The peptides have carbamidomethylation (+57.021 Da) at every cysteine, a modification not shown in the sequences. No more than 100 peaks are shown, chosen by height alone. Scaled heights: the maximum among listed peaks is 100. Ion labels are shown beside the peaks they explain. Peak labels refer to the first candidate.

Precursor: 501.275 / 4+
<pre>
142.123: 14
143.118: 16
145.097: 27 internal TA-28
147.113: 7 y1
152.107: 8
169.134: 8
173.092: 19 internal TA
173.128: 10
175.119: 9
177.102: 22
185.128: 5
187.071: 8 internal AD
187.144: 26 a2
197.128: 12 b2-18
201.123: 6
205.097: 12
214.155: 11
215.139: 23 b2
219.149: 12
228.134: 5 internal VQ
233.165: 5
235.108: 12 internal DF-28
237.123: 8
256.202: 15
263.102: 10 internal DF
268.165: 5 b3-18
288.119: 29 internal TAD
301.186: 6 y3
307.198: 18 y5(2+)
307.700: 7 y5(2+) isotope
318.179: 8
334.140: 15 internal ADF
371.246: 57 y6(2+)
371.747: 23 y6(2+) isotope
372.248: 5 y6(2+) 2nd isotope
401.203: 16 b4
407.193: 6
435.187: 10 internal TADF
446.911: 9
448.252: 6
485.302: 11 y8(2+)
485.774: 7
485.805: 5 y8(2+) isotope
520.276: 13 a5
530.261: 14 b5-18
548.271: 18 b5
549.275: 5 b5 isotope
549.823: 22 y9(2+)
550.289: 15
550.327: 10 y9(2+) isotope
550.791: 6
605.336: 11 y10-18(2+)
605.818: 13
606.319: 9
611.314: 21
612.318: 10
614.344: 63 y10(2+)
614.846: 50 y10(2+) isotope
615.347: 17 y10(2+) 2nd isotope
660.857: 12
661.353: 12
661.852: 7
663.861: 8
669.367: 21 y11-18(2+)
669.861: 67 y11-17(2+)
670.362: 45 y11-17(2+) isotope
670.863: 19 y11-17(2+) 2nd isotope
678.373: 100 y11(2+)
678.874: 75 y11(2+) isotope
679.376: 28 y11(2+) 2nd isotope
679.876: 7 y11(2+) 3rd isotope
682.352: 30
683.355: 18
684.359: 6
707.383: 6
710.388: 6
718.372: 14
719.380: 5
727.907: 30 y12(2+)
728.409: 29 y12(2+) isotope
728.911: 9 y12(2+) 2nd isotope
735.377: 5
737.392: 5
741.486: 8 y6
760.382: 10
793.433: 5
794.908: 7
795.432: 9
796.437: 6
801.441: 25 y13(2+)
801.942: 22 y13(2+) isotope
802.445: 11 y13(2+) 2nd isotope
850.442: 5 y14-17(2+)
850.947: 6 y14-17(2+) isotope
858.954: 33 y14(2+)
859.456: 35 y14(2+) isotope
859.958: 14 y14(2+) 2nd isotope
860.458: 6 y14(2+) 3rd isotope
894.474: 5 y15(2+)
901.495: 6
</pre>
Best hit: LTADFVQEELDKRRPGK
Match probability: 99%
Modified residues: none | Theoretical neutral mass: 2001.0643 Da | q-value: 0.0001 | Taxon: Acetivibrio thermocellus | Precursor neutral mass: 2001.071 Da

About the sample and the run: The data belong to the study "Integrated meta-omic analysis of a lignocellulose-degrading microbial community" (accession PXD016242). Experimental condition: organism: SEM1b microbial consortium (Ruminiclostridium thermocellum, Coprothermobacter proteolyticus, Methanothermobacter thermautotrophicus and others); material: cells from culture; medium: spruce cellulose medium; time: 23 h. Enzymatic digestion was performed using trypsin. The mass spectrometer used was Q Exactive, with HCD as the fragmentation method.